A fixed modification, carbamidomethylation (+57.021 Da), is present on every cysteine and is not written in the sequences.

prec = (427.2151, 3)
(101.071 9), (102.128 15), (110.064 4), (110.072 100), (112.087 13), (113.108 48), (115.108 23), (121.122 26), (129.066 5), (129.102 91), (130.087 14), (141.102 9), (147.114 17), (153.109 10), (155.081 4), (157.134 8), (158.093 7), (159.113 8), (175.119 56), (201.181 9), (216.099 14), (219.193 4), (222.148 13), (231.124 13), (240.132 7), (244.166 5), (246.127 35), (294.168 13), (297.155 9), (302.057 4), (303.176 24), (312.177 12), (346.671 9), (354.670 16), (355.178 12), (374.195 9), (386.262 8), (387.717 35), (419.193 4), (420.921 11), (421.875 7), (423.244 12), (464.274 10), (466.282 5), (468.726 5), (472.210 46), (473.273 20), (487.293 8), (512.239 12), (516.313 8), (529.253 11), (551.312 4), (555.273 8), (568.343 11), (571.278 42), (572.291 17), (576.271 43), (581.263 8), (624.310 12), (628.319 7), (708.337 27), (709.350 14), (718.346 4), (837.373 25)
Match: KGASVEHVCHR (prob. 0.99)
Error: -1.3 ppm
Share of listed intensity explained: 43%
Order taken from the database: G2-A3
Matched peaks:
110.072 Imm-H
112.087 Imm-R-NH3
158.093 y1-NH3
175.119 y1
216.099 int. GAS
240.132 b3-NH3
294.168 y2-H2O
312.177 y2
346.671 b7-NH3^2
354.670 y5^2
419.193 y6^2
468.726 y7^2
472.210 y3
512.239 y8^2
555.273 b6-NH3
571.278 y4
576.271 y10^2
708.337 y5
709.350 b7
837.373 y6

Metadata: The material is from Homo sapiens. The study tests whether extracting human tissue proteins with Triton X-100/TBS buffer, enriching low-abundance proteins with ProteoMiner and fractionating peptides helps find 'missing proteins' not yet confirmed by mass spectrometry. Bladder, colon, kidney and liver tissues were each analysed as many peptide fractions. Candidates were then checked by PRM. Conditions of this sample: material: liver tissue; method: LC-MS/MS, Q Exactive HF. Cleavage enzyme: trypsin. The technique used to fragment the peptides was HCD.